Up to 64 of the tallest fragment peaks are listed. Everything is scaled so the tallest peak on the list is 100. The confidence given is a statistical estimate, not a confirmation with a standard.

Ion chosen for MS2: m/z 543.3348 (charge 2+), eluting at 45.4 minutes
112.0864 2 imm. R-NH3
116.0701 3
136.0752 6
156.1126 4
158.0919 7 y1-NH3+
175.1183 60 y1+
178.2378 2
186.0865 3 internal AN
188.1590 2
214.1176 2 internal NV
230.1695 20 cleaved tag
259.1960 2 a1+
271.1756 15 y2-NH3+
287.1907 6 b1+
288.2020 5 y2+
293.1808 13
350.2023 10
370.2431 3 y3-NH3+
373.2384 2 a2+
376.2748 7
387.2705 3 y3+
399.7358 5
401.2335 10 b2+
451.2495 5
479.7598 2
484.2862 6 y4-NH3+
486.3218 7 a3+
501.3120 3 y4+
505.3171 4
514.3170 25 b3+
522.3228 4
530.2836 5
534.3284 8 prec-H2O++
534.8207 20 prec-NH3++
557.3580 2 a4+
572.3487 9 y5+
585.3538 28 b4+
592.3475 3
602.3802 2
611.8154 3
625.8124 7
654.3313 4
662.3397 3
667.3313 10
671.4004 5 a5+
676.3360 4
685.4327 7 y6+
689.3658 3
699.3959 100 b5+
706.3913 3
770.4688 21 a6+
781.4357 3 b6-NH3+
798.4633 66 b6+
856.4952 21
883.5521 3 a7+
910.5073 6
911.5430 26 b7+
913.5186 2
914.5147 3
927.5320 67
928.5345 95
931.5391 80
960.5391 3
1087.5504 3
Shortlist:
1. [TMT6plex]-GNLANVIR (prob. 0.99)
Mods: a TMT 6/10/11-plex tag on the N-terminus
Elemental formula: C44[13C]4H85N14[15N]O13
Precursor error: -0.5 ppm
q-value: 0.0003
Neutral mass: 1084.655 Da
Order not shown by the fragments: none

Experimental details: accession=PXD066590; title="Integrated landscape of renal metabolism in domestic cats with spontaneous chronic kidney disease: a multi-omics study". This one is from Felis catus. Recorded for this sample: material: kidney cortex. Enzyme used for proteolysis: trypsin. Spectrometer: Orbitrap Fusion Lumos.